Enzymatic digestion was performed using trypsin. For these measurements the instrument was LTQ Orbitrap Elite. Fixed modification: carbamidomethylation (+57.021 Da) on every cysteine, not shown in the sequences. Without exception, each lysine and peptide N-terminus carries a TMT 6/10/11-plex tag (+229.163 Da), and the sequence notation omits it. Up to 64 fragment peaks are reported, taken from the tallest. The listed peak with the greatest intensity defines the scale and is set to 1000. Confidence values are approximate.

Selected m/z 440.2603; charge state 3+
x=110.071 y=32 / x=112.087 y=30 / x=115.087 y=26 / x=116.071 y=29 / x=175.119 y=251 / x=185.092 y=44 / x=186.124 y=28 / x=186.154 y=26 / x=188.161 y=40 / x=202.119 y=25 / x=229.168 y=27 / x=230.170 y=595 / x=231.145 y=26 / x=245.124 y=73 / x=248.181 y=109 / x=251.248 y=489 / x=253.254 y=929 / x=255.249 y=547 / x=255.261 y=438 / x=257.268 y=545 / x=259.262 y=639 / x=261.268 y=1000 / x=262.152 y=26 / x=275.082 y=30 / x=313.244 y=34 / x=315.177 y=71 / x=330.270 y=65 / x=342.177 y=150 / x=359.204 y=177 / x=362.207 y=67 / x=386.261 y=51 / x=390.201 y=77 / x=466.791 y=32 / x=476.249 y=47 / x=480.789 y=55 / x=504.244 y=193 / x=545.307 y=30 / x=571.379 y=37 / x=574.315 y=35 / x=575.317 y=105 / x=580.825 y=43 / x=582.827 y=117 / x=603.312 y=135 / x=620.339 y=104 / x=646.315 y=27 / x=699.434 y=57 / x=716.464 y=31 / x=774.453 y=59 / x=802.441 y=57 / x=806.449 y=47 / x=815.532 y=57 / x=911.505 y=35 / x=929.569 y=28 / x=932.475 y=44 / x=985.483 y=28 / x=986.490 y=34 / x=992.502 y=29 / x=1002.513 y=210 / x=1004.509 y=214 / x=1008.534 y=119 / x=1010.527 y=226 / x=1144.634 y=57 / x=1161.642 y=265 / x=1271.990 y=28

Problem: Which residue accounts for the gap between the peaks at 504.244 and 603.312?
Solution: Taking the difference yields 99.068, in agreement with valine (V), residue mass 99.068.

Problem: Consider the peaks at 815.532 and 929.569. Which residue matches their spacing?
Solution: The difference is 114.037, which corresponds to asparagine (N), residue mass 114.043.

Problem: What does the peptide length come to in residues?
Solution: The peptide has 7 residues.

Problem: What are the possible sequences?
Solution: CNVKPSR - good, 90%

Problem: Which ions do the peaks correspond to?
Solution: immonium R-NH3 at 112.087 | y1+ at 175.119 | cleaved tag at 230.170 | y2-NH3+ at 245.124 | y2+ at 262.152 | y3-NH3+ at 342.177 | y3+ at 359.204 | a1+ at 362.207 | b1+ at 390.201 | a2+ at 476.249 | b4++ at 480.789 | b2+ at 504.244 | a3+ at 575.317 | b3+ at 603.312 | y4-NH3+ at 699.434 | y4+ at 716.464 | y5+ at 815.532 | y6+ at 929.569

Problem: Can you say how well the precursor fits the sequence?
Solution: With a calculated m/z of 440.2604, the error comes to -0.2 ppm.

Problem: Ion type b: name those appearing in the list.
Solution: b1, b2, b3 and b4.

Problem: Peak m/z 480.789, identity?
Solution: The peak at m/z 480.789 is assigned to b4++, which represents the first 4 residues (CNVK), charge 2+.